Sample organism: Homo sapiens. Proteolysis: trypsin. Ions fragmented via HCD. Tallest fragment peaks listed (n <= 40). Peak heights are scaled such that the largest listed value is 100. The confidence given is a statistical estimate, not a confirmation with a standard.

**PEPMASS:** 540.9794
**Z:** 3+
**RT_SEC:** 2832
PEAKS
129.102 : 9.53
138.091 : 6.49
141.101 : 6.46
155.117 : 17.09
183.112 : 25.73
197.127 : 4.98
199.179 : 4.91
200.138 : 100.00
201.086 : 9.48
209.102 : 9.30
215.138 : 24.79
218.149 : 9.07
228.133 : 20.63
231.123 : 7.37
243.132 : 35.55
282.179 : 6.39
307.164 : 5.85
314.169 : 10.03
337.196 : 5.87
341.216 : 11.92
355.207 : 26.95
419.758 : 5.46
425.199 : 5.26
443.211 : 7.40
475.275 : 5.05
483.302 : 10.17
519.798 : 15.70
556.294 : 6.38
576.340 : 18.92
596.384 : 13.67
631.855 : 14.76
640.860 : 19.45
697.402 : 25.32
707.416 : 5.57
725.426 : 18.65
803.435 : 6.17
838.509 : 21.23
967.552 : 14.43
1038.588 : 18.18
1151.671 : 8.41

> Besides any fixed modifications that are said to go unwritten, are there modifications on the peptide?
None.

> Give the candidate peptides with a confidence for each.
NLIELAELELKHAK
ID confidence: secure, 99%

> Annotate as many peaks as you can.
218.149: y2, 355.207: y3, 483.302: y4, 596.384: y5, 725.426: y6, 838.509: y7, 419.758: y7^2, 967.552: y8, 1038.588: y9, 519.798: y9^2, 1151.671: y10, 576.340: y10^2, 640.860: y11^2, 697.402: y12^2, 228.133: b2, 341.216: b3, 129.102: y1-H2O, 337.196: y3-H2O, 707.416: y6-H2O, 475.275: y8-H2O^2, 631.855: y11-H2O^2, 200.138: a2, 201.086: internal-AE, 209.102: internal-HA, 215.138: internal-IE-CO, 243.132: internal-IE, 314.169: internal-ELA, 443.211: internal-ELAE

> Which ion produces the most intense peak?
m/z: 200.138 | Ion: a2 | Description: the first 2 residues (NL), charge 1+, minus CO

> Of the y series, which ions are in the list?
y2, y3, y4, y5, y6, y7, y8, y9, y10, y11 and y12.